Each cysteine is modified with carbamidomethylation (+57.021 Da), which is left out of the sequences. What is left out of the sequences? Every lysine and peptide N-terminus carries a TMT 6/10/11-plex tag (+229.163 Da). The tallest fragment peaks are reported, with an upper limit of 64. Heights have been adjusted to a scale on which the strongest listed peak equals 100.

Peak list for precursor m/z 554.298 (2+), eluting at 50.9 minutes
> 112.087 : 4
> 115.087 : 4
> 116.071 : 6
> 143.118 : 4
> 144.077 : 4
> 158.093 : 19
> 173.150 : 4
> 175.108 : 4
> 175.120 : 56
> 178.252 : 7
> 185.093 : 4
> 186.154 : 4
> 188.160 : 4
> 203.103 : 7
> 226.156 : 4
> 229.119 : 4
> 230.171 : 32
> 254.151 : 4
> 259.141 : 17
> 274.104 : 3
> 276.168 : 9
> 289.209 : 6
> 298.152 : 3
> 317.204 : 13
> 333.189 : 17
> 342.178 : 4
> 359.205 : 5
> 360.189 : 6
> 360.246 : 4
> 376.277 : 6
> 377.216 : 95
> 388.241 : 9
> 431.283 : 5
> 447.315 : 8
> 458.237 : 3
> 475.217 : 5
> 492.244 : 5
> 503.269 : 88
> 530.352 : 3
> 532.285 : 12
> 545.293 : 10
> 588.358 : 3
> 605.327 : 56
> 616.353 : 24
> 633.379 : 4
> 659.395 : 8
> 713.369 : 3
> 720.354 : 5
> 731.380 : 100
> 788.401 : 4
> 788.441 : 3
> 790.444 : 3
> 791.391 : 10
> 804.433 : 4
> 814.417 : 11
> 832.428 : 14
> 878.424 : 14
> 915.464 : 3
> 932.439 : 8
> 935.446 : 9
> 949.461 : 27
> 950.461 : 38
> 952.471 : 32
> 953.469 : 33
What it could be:
1) SADLDTTR, probability 0.99
PTMs: only the fixed ones | Formula: C42[13C]4H79N12[15N]O18 | Monoisotopic mass: 1106.5771 Da | Share of listed intensity explained: 68% | Cleavages seen: 7 of 7 | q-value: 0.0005 | Protein: Swt1-like HEPN domain-containing protein (Dhaf_0639, B8FV58) | Protein positions: 1068-1075 | Termini: one end was not made by the enzyme
Labelled peaks: 112.087 = R-17 immonium | 158.093 = y1-17 | 175.108 = int. TT-28 | 175.120 = y1 | 185.093 = int. TT-18 | 203.103 = int. TT | 229.119 = int. DL | 230.171 = whole tag | 259.141 = y2-17 | 276.168 = y2 | 289.209 = a1 | 317.204 = b1 | 359.205 = y3-18 | 360.189 = y3-17 | 360.246 = a2 | 377.216 = y3 | 388.241 = b2 | 475.217 = y4-17 | 492.244 = y4 | 503.269 = b3 | 545.293 = parent-18^2 | 588.358 = a4 | 605.327 = y5 | 616.353 = b4 | 713.369 = b5-18 | 720.354 = y6 | 731.380 = b5 | 791.391 = y7 | 804.433 = a6 | 814.417 = b6-18 | 832.428 = b6 | 915.464 = b7-18

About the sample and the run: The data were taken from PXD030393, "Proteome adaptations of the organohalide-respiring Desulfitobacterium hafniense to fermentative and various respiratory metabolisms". In terms of species, the sample is from Desulfitobacterium hafniense DCB-2. Conditions of this sample: strain: DCB-2; material: cells; extract: OFF-Gel peptide fraction; fraction: 01. Protein digestion was performed with trypsin. Fragmentation by HCD; spectra measured on Orbitrap Fusion Lumos.